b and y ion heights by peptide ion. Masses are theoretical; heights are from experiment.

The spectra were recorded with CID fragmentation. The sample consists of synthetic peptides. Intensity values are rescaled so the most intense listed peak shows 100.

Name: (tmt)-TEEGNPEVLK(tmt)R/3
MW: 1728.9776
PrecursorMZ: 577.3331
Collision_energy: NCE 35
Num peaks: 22
175.119 10 y1
266.692 3 y2(2+)
323.234 3 y3(2+)
331.218 6 b1
372.768 100 y4(2+)
437.290 2 y5(2+)
460.260 26 b2
485.816 35 y6(2+)
532.377 10 y2
589.303 24 b3
635.869 50 y9(2+)
645.461 8 y3
646.325 15 b4
700.391 34 y10(2+)
744.529 11 y4
760.367 68 b5
778.440 92 b10(2+)
857.420 2 b6
970.625 8 y6
986.463 39 b7
1085.531 5 b8
1198.615 5 b9

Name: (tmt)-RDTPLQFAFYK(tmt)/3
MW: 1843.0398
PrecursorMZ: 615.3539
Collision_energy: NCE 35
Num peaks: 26
251.153 7 b2(2+)
270.173 1 y2(2+)
301.677 2 b3(2+)
343.707 1 y3(2+)
376.276 26 y1
386.271 2 b1
406.745 5 b5(2+)
452.760 2 y5(2+)
470.774 44 b6(2+)
501.298 9 b2
539.339 48 y2
544.309 47 b7(2+)
573.331 2 y7(2+)
579.827 100 b8(2+)
602.346 3 b3
653.361 46 b9(2+)
672.382 13 y9(2+)
686.407 47 y3
734.893 14 b10(2+)
757.445 28 y4
812.483 7 b5
904.513 15 y5
940.541 7 b6
1087.610 2 b7
1158.647 3 b8
1343.756 2 y9

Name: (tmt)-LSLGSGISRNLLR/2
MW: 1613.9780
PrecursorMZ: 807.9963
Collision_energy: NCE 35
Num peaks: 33
288.203 3 y2
343.254 31 b1
401.287 5 y3
430.286 18 b2
436.277 5 y7(2+)
464.788 6 y8(2+)
508.304 2 y9(2+)
515.330 25 y4
536.815 6 y10(2+)
543.370 22 b3
550.835 9 b9(2+)
593.357 7 y11(2+)
600.392 17 b4
607.856 11 b10(2+)
636.873 18 y12(2+)
664.398 19 b11(2+)
671.431 3 y5
687.424 12 b5
720.940 64 b12(2+)
744.445 33 b6
758.463 19 y6
857.529 15 b7
871.547 7 y7
928.569 8 y8
944.561 9 b8
1015.601 3 y9
1072.622 12 y10
1100.662 10 b9
1185.706 5 y11
1214.705 8 b10
1272.738 14 y12
1327.790 11 b11
1440.874 100 b12